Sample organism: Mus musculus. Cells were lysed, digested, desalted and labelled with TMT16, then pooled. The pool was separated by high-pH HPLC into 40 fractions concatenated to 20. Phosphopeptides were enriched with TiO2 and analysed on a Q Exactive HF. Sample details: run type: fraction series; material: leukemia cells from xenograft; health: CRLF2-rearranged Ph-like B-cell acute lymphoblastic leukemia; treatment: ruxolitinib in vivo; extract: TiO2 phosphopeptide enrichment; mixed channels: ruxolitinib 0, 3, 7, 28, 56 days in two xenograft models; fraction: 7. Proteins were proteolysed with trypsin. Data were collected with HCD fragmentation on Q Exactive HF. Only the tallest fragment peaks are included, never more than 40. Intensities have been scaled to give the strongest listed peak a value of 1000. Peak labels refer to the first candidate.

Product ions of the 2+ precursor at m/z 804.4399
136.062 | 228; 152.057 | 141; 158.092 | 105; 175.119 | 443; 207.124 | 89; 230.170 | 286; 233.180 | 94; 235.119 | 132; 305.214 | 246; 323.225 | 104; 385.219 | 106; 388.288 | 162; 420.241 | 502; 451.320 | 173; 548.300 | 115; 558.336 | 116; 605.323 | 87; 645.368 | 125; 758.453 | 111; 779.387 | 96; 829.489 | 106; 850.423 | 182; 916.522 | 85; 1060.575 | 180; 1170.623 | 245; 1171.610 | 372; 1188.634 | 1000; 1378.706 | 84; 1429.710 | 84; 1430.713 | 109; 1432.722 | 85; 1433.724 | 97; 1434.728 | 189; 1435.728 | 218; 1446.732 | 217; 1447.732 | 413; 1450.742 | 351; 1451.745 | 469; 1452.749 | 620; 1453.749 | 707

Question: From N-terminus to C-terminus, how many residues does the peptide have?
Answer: Length: 14 residues.

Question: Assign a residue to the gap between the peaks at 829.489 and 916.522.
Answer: The gap equals 87.033 and corresponds to serine (S), which has a residue mass of 87.032.

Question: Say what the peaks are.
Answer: 175.119: y1; 558.336: y6; 645.368: y7; 758.453: y8; 829.489: y9; 916.522: y10; 1060.575: y12; 1188.634: y13; 420.241: b1; 548.300: b2; 605.323: b3; 779.387: b5; 850.423: b6; 158.092: y1-NH3; 385.219: y4-NH3; 1170.623: y13-H2O; 1171.610: y13-NH3; 305.214: whole tag

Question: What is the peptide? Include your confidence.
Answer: [TMTpro]-DQGSSALSGVGGIR
Match confidence: very strong

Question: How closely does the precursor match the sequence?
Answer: Calculation gives m/z 804.4372, hence an error of +3.3 ppm.